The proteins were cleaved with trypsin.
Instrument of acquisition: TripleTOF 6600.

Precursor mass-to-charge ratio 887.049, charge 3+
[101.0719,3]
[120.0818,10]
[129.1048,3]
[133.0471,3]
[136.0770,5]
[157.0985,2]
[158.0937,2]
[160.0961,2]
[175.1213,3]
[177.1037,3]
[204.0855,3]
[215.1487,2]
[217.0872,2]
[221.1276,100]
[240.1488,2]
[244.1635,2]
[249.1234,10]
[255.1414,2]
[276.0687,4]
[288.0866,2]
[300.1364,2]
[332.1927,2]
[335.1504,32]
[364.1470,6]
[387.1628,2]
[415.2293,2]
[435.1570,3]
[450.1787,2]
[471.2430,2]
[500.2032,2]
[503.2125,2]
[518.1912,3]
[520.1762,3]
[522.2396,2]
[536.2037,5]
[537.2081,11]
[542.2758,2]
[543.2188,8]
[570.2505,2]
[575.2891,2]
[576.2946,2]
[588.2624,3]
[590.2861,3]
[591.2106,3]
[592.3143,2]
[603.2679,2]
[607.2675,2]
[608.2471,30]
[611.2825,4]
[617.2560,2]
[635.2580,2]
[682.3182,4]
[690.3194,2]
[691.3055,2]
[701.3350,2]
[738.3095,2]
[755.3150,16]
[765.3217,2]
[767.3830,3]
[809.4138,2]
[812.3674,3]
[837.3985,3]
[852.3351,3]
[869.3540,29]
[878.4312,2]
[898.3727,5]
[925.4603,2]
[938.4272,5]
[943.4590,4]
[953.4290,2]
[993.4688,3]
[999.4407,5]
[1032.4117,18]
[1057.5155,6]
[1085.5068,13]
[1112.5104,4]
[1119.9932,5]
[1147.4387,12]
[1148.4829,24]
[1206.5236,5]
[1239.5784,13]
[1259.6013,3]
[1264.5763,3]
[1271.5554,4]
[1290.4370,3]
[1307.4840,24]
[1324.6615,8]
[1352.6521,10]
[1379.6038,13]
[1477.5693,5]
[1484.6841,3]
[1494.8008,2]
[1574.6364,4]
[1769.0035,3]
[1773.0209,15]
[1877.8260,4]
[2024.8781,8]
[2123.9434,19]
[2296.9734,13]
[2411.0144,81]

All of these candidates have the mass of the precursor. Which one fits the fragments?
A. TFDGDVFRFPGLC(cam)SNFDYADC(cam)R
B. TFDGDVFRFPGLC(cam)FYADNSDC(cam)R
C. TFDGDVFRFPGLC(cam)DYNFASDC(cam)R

C fits best. b and y ion matches: 21 for A, 22 for B and 26 for C.

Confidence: 0.99
Fragment annotation:
a2 221.1276
y20 2411.0144
y2 335.1504
y5 608.2471
y7 869.3540
y19 2+ 1148.4829
y10 1307.4840
y17 2123.9434
y8 1032.4117
y6 755.3150
b9 1085.5068
b11 1239.5784
y9 1147.4387
y4 537.2081
b2 249.1234
Imm-F 120.0818
b12 1352.6521
y16 2024.8781
a12 1324.6615
a9 1057.5155
b3 364.1470
b8 938.4272
y12 1477.5693
b5 536.2037
Imm-Y 136.0770
y18 2+ 1119.9932
y13 1574.6364
b11-H2O 2+ 611.2825
y15 1877.8260
y1 175.1213
y7-NH3 852.3351
b5-H2O 518.1912
y10-NH3 1290.4370
y5-NH3 591.2106
y4-NH3 520.1762
b6-H2O 617.2560
b6 635.2580
y1-NH3 158.0937
y3 450.1787